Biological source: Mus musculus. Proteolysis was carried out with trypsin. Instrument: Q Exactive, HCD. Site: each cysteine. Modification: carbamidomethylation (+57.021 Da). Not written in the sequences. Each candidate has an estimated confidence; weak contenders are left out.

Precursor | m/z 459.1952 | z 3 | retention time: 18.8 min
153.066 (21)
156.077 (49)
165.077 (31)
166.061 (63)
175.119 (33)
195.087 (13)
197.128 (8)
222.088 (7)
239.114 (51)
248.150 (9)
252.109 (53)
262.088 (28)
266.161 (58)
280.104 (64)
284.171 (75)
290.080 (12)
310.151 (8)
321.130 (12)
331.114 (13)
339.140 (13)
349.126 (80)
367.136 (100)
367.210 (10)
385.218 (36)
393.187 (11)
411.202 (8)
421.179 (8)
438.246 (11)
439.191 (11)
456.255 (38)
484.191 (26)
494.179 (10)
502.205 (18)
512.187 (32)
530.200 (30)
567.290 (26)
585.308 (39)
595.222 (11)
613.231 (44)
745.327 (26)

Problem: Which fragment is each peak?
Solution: 284.171 y_2 +HK, 385.218 y_3 +T, 456.255 y_4 +A, 745.327 y_6 +CE, 166.061 b_1 +(+27.99)-H, 280.104 b_2 +N, 367.136 b_3 +S, 530.200 b_4 +Y, 266.161 y_2-H2O, 367.210 y_3-H2O, 438.246 y_4-H2O, 567.290 y_5-H2O, 349.126 b_3-H2O, 512.187 b_4-H2O, 613.231 b_5-H2O, 252.109 a_2, 339.140 a_3, 502.205 a_4, 239.114 int(TH), 290.080 int(CE), 310.151 int(ATH), 439.191 int(EATH)

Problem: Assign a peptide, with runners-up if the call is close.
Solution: (+27.99)-HNSYTCEATHK
Conf.: very likely, 85%
Alternatives: anything else (long shot, 15%)